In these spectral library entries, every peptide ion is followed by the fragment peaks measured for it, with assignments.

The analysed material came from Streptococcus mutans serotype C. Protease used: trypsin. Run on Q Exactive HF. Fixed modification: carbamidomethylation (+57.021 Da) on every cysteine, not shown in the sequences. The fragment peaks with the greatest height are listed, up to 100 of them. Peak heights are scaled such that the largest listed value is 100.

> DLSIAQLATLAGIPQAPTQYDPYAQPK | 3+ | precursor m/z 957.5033
m/z 198.124 (I 11) <internal PQ-CO>
m/z 199.108 (I 4) <internal PT>
m/z 200.103 (I 9) <internal AQ>
m/z 201.123 (I 22) <a2>
m/z 226.118 (I 82) <internal PQ>
m/z 226.156 (I 5) <y2-H2O>
m/z 229.118 (I 11) <b2>
m/z 230.114 (I 2) <internal TQ>
m/z 233.128 (I 5) <internal PY-CO>
m/z 242.150 (I 6) <internal QL>
m/z 244.165 (I 39) <y2>
m/z 261.123 (I 4) <internal PY>
m/z 268.166 (I 6) <internal GIP>
m/z 280.129 (I 4)
m/z 297.155 (I 65) <internal PQA>
m/z 298.136 (I 21) <b3-H2O>
m/z 309.156 (I 5) <internal PTQ-H2O>
m/z 313.186 (I 11) <internal IAQ>
m/z 316.150 (I 15) <b3>
m/z 325.188 (I 5)
m/z 327.166 (I 8) <internal PTQ>
m/z 332.160 (I 6) <internal PYA>
m/z 343.199 (I 2) <internal TLAG>
m/z 349.188 (I 4)
m/z 354.215 (I 5) <y3-H2O>
m/z 355.196 (I 9) <y3-NH3>
m/z 369.177 (I 2)
m/z 372.225 (I 6) <y3>
m/z 384.224 (I 4) <internal AQLA>
m/z 396.224 (I 6) <internal GIPQ>
m/z 398.206 (I 2) <internal QAPT>
m/z 411.225 (I 15) <b4-H2O>
m/z 414.237 (I 5) <internal QLAT>
m/z 428.215 (I 4)
m/z 429.233 (I 6) <b4>
m/z 438.272 (I 4)
m/z 443.260 (I 8) <y4>
m/z 460.218 (I 19) <internal PYAQ>
m/z 467.260 (I 7)
m/z 482.255 (I 4) <b5-H2O>
m/z 495.296 (I 8)
m/z 500.272 (I 9) <b5>
m/z 509.310 (I 10)
m/z 510.306 (I 6)
m/z 513.303 (I 4)
m/z 527.323 (I 4)
m/z 566.328 (I 4)
m/z 575.250 (I 5)
m/z 580.346 (I 6)
m/z 605.257 (I 20) <internal PTQYD>
m/z 610.323 (I 8) <b6-H2O>
m/z 623.314 (I 6) <internal PQAPTQ>
m/z 628.327 (I 10) <b6>
m/z 649.368 (I 2)
m/z 651.381 (I 4)
m/z 654.315 (I 12) <y11(2+)>
m/z 667.377 (I 4)
m/z 676.292 (I 6)
m/z 689.835 (I 8) <y12(2+)>
m/z 696.397 (I 4)
m/z 703.377 (I 100) <y6>
m/z 723.410 (I 8) <b7-H2O>
m/z 738.311 (I 4)
m/z 741.413 (I 13) <b7>
m/z 780.435 (I 4)
m/z 786.380 (I 6)
m/z 794.421 (I 6)
m/z 802.389 (I 25) <y14(2+)>
m/z 804.467 (I 10)
m/z 812.456 (I 8) <b8>
m/z 818.403 (I 20) <y7>
m/z 824.444 (I 5)
m/z 866.371 (I 4)
m/z 883.391 (I 2)
m/z 895.487 (I 17) <b9-H2O>
m/z 901.402 (I 21)
m/z 903.538 (I 2)
m/z 913.504 (I 11) <b9>
m/z 914.495 (I 2)
m/z 936.398 (I 8)
m/z 981.464 (I 24) <y8>
m/z 990.555 (I 5)
m/z 1008.580 (I 12) <b10-H2O>
m/z 1064.463 (I 15)
m/z 1079.602 (I 6) <b11-H2O>
m/z 1097.609 (I 5) <b11>
m/z 1109.531 (I 10) <y9>
m/z 1135.505 (I 4)
m/z 1136.606 (I 6)
m/z 1154.630 (I 6) <b12>
m/z 1210.570 (I 12) <y10>
m/z 1232.551 (I 5)
m/z 1249.683 (I 2)
m/z 1289.600 (I 5) <y11-H2O>
m/z 1290.599 (I 6) <y11-NH3>
m/z 1307.626 (I 99) <y11>
m/z 1360.627 (I 10)
m/z 1378.664 (I 31) <y12>
m/z 1586.731 (I 4) <y14-NH3>
m/z 1603.774 (I 49) <y14>
P(correct): 0.99

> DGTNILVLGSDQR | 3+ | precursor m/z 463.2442
m/z 110.072 (I 29)
m/z 120.081 (I 59)
m/z 127.087 (I 5)
m/z 129.102 (I 49)
m/z 130.065 (I 9)
m/z 130.086 (I 7)
m/z 136.076 (I 36)
m/z 147.113 (I 15)
m/z 158.092 (I 5) <y1-NH3>
m/z 159.078 (I 4) <internal GT>
m/z 159.091 (I 7)
m/z 164.110 (I 6)
m/z 175.119 (I 25) <y1>
m/z 183.149 (I 6)
m/z 185.165 (I 17) <internal LV-CO>
m/z 200.140 (I 6) <internal NI-CO>
m/z 213.159 (I 6) <internal LV>
m/z 216.098 (I 5) <internal TN>
m/z 216.172 (I 31)
m/z 228.135 (I 6) <internal NI>
m/z 258.158 (I 5)
m/z 260.197 (I 6)
m/z 272.172 (I 6)
m/z 286.153 (I 9) <y2-NH3>
m/z 303.176 (I 100) <y2>
m/z 360.028 (I 5)
m/z 370.135 (I 15) <b4-H2O>
m/z 388.147 (I 15) <b4>
m/z 418.201 (I 8) <y3>
m/z 473.237 (I 6) <a5>
m/z 483.220 (I 9) <b5-H2O>
m/z 484.206 (I 8) <b5-NH3>
m/z 501.225 (I 26) <b5>
m/z 503.300 (I 6)
m/z 505.237 (I 21) <y4>
m/z 541.305 (I 8)
m/z 562.257 (I 94) <y5>
m/z 580.317 (I 8)
m/z 596.299 (I 7) <b6-H2O>
m/z 614.309 (I 7) <b6>
m/z 640.367 (I 13)
m/z 675.340 (I 58) <y6>
m/z 679.384 (I 14)
m/z 696.346 (I 6) <b7-NH3>
m/z 774.407 (I 28) <y7>
m/z 826.465 (I 6) <b8>
P(correct): 0.99

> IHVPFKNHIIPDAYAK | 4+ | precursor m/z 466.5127
m/z 129.102 (I 53) <y1-H2O>
m/z 130.086 (I 25) <y1-NH3>
m/z 136.076 (I 25) <Y immonium>
m/z 141.102 (I 4)
m/z 143.118 (I 3)
m/z 147.112 (I 27) <y1>
m/z 166.062 (I 27)
m/z 169.098 (I 8)
m/z 172.072 (I 8)
m/z 183.113 (I 3)
m/z 186.124 (I 4)
m/z 191.119 (I 4)
m/z 201.123 (I 4) <y2-NH3>
m/z 204.134 (I 26)
m/z 207.115 (I 3)
m/z 209.140 (I 21)
m/z 213.087 (I 17)
m/z 217.097 (I 12)
m/z 218.150 (I 18) <y2>
m/z 219.149 (I 3)
m/z 223.156 (I 12) <a2>
m/z 234.123 (I 25)
m/z 235.105 (I 13)
m/z 237.136 (I 19)
m/z 240.135 (I 7)
m/z 251.150 (I 100) <b2>
m/z 252.108 (I 4)
m/z 254.151 (I 7)
m/z 263.101 (I 3)
m/z 265.122 (I 4)
m/z 283.138 (I 4)
m/z 284.124 (I 33) <internal PDA>
m/z 287.099 (I 3)
m/z 294.183 (I 3)
m/z 301.151 (I 12)
m/z 318.178 (I 20)
m/z 332.667 (I 18) <y6(2+)>
m/z 333.153 (I 4)
m/z 350.136 (I 4) <internal DAY>
m/z 350.218 (I 73) <b3>
m/z 353.879 (I 3)
m/z 355.162 (I 3)
m/z 365.192 (I 3) <internal NHI>
m/z 381.213 (I 15) <y3>
m/z 390.667 (I 4)
m/z 400.218 (I 3)
m/z 417.245 (I 14)
m/z 419.193 (I 11)
m/z 430.729 (I 3)
m/z 447.188 (I 11) <internal PDAY>
m/z 452.250 (I 24) <y4>
m/z 473.274 (I 10)
m/z 487.273 (I 14) <b8(2+)>
m/z 490.231 (I 8)
m/z 493.290 (I 4) <internal KNHI>
m/z 509.273 (I 4)
m/z 512.287 (I 4)
m/z 514.224 (I 9)
m/z 514.300 (I 26)
m/z 514.733 (I 7)
m/z 518.223 (I 4) <internal PDAYA>
m/z 528.223 (I 3)
m/z 528.724 (I 4)
m/z 529.819 (I 7)
m/z 534.239 (I 3)
m/z 534.584 (I 4)
m/z 543.815 (I 3) <b9(2+)>
m/z 546.291 (I 4)
m/z 566.919 (I 3)
m/z 567.277 (I 19) <y5>
m/z 571.743 (I 9)
m/z 572.589 (I 8)
m/z 585.742 (I 8)
m/z 592.752 (I 11)
m/z 596.332 (I 11)
m/z 601.281 (I 3)
m/z 624.325 (I 36) <internal PFKNH>
m/z 636.272 (I 3)
m/z 645.276 (I 7)
m/z 650.264 (I 9)
m/z 657.299 (I 3)
m/z 659.277 (I 4)
m/z 664.330 (I 51) <y6>
m/z 665.806 (I 3)
m/z 666.311 (I 4)
m/z 695.396 (I 4)
m/z 709.418 (I 14)
m/z 720.379 (I 7)
m/z 723.390 (I 12)
m/z 723.797 (I 7)
m/z 724.288 (I 3)
m/z 736.813 (I 4)
m/z 737.414 (I 28) <internal PFKNHI>
m/z 836.479 (I 11) <b7>
m/z 850.490 (I 11)
m/z 870.454 (I 3)
m/z 949.549 (I 3)
m/z 973.531 (I 3) <b8>
m/z 1017.534 (I 3)
m/z 1125.586 (I 3)
P(correct): 0.99

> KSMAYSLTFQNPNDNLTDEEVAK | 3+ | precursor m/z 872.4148
m/z 212.101 (I 16) <internal NP>
m/z 218.148 (I 26) <y2>
m/z 221.127 (I 17)
m/z 243.108 (I 20) <internal QN>
m/z 317.218 (I 20) <y3>
m/z 575.302 (I 18) <y5>
m/z 581.265 (I 20) <b5>
m/z 672.816 (I 29) <y12(2+)>
m/z 781.388 (I 27) <b7>
m/z 791.372 (I 98) <y7>
m/z 864.426 (I 34) <b8-H2O>
m/z 882.437 (I 57) <b8>
m/z 904.459 (I 19) <y8>
m/z 1018.486 (I 20) <y9>
m/z 1030.515 (I 19)
m/z 1133.524 (I 24) <y10>
m/z 1134.548 (I 26)
m/z 1157.556 (I 28) <b10>
m/z 1231.554 (I 21)
m/z 1247.577 (I 19) <y11>
m/z 1271.603 (I 34) <b11>
m/z 1327.585 (I 26) <y12-NH3>
m/z 1344.626 (I 100) <y12>
P(correct): 0.99

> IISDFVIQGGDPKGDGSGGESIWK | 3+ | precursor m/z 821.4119
m/z 181.061 (I 12)
m/z 183.113 (I 4)
m/z 185.092 (I 4)
m/z 199.180 (I 100) <a2>
m/z 199.200 (I 4)
m/z 201.123 (I 5)
m/z 212.103 (I 4)
m/z 216.097 (I 39)
m/z 219.149 (I 4)
m/z 226.155 (I 16)
m/z 227.176 (I 30) <b2>
m/z 228.134 (I 4)
m/z 242.151 (I 7)
m/z 244.165 (I 22)
m/z 246.181 (I 18)
m/z 247.143 (I 6)
m/z 249.159 (I 4)
m/z 256.093 (I 6)
m/z 263.103 (I 4)
m/z 272.122 (I 3)
m/z 273.118 (I 27)
m/z 277.118 (I 3)
m/z 279.097 (I 4)
m/z 314.209 (I 3) <b3>
m/z 316.159 (I 4)
m/z 327.168 (I 5)
m/z 333.191 (I 33) <y2>
m/z 340.124 (I 5)
m/z 344.194 (I 4)
m/z 350.134 (I 49) <internal SDF>
m/z 358.134 (I 15) <internal QGGD>
m/z 359.265 (I 4)
m/z 362.174 (I 3)
m/z 392.183 (I 5)
m/z 421.210 (I 10)
m/z 431.196 (I 4)
m/z 446.276 (I 4) <y3>
m/z 449.202 (I 47) <internal SDFV>
m/z 463.218 (I 7) <internal ISDF>
m/z 471.219 (I 18)
m/z 474.292 (I 5)
m/z 530.212 (I 4)
m/z 533.308 (I 5) <y4>
m/z 534.304 (I 5)
m/z 562.289 (I 21)
m/z 570.288 (I 4)
m/z 576.301 (I 4) <b5>
m/z 643.284 (I 4)
m/z 659.323 (I 31) <y13(2+)>
m/z 675.363 (I 4) <b6>
m/z 750.352 (I 4)
m/z 773.857 (I 4) <y16(2+)>
m/z 785.336 (I 6)
m/z 786.352 (I 4)
m/z 791.407 (I 5) <b16-H2O(2+)>
m/z 793.363 (I 5)
m/z 793.854 (I 5)
m/z 814.404 (I 5)
m/z 829.385 (I 4) <y17-NH3(2+)>
m/z 830.415 (I 4)
m/z 837.893 (I 4) <y17(2+)>
m/z 849.901 (I 4)
m/z 850.398 (I 6)
m/z 870.430 (I 4)
m/z 872.374 (I 4)
m/z 888.469 (I 25)
m/z 889.458 (I 19)
m/z 894.427 (I 16) <y18(2+)>
m/z 906.939 (I 6)
m/z 919.404 (I 6)
m/z 920.439 (I 20) <y9>
m/z 923.450 (I 4)
m/z 943.960 (I 4) <y19(2+)>
m/z 944.454 (I 12)
m/z 957.446 (I 6)
m/z 967.435 (I 4)
m/z 980.458 (I 10)
m/z 985.464 (I 21)
m/z 987.459 (I 6)
m/z 988.480 (I 6)
m/z 1003.513 (I 7)
m/z 1017.997 (I 5)
m/z 1045.982 (I 10)
m/z 1092.491 (I 21) <y11>
m/z 1118.519 (I 14) <y22(2+)>
m/z 1119.539 (I 10)
m/z 1124.032 (I 18)
m/z 1171.531 (I 6)
m/z 1214.540 (I 5)
m/z 1250.644 (I 6)
m/z 1299.616 (I 10) <y13-H2O>
m/z 1317.641 (I 77) <y13>
m/z 1340.543 (I 6)
m/z 1342.583 (I 5)
m/z 1546.695 (I 11) <y16>
m/z 1547.697 (I 14) <y16 13C>
m/z 1585.688 (I 4)
m/z 1586.696 (I 12)
m/z 1657.732 (I 5) <y17-NH3>
m/z 1698.783 (I 4)
P(correct): 0.99